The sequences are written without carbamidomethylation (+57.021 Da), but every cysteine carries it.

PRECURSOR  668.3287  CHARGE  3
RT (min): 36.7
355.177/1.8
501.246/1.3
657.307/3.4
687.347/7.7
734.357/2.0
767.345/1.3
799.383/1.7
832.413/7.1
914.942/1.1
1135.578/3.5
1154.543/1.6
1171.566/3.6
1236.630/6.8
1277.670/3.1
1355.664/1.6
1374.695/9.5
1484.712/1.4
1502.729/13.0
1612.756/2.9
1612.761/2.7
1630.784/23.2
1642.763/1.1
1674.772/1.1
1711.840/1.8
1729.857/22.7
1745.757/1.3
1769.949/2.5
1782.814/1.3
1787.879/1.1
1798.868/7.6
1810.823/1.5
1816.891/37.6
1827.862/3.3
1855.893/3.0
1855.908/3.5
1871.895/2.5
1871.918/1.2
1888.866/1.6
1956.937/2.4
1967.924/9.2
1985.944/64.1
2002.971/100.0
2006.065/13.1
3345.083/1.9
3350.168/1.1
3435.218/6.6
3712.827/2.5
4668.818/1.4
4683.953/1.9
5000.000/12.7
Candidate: WSVQEHTFRPPYYHR - 99%
PTMs: none | Monoisotopic mass: 2001.9598 Da | Precursor mass error: +2.2 ppm | Explained intensity: 59% | Bonds covered: 8 of 14 | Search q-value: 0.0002 | Residues the ladder does not order: F8-R9, P10-R15
Peak annotations: 355.177 -> b3-H2O, 501.246 -> b4, 687.347 -> y10 2+, 767.345 -> b6, 832.413 -> y6, 1135.578 -> y8, 1154.543 -> b9-NH3, 1171.566 -> b9, 1236.630 -> y9, 1484.712 -> y11-H2O, 1502.729 -> y11, 1630.784 -> y12, 1674.772 -> b13-NH3, 1711.840 -> y13-H2O, 1729.857 -> y13, 1798.868 -> y14-H2O, 1816.891 -> y14, 2002.971 -> p

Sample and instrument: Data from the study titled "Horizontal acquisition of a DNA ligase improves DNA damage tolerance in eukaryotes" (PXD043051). The specimen is from Adineta vaga. enzyme=trypsin. Measurements were performed with timsTOF Pro as the instrument.